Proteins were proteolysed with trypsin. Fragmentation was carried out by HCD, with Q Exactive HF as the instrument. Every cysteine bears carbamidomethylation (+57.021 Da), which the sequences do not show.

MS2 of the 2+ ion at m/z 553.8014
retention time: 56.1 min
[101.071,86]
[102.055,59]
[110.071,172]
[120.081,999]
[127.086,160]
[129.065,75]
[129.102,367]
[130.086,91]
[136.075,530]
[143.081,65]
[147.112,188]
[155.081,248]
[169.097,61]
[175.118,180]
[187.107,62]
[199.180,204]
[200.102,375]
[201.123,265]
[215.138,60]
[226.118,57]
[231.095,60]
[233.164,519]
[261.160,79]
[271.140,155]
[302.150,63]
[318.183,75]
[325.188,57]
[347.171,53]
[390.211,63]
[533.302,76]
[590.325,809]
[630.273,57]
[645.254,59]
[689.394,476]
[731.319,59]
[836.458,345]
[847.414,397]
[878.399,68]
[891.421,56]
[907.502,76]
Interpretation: GAAAFVGGTVTR (firm, 99%)
Modified residues: none | Chemical formula: C48H79N15O15 | Mass error: +0.2 ppm | Matched intensity: 51% | Bond coverage: 7 of 11 | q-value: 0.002
Fragment matches:
| m/z | ion |
|---|---|
| 120.081 | imm F |
| 590.325 | y6 |
| 689.394 | y7 |
| 200.102 | b3 |
| 836.458 | y8 |
| 201.123 | internal TV |
| 175.118 | y1 |
| 271.140 | b4 |
| 101.071 | a2 |
| 907.502 | y9 |
| 533.302 | y5 |
| 129.065 | b2 |
| 318.183 | internal AFV |
| 143.081 | internal AA |